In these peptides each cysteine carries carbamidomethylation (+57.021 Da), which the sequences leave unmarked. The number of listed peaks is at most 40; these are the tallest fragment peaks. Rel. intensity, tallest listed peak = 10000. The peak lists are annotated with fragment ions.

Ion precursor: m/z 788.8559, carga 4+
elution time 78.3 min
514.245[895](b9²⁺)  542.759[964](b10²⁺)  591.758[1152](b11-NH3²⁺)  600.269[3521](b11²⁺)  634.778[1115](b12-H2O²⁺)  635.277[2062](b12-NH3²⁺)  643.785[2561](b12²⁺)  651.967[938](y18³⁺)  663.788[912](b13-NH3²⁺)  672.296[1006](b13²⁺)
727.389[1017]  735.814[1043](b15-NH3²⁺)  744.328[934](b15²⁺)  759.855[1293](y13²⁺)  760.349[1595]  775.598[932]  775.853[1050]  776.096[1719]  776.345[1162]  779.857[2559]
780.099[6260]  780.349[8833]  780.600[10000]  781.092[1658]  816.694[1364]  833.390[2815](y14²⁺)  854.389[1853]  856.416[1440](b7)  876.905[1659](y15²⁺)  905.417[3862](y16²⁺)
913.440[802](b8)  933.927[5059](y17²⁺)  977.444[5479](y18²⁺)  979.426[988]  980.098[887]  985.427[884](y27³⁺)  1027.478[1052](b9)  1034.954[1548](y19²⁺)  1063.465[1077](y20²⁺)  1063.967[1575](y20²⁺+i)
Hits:
#1 VVDRQEEGNGDSGGSFQNGHAQLMTDFEK | very likely
Chemical formula: C130H198N40O50S

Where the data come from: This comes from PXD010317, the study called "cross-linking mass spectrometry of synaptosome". The material is from Mus musculus. Sample conditions: run type: fraction series; strain: C57BL/6; material: cerebellum; extract: synaptosome fraction; treatment: DSSO cross-linking; fraction: SCX fraction 17. The sample was digested using trypsin. Recorded with CID fragmentation (instrument: LTQ Orbitrap Elite).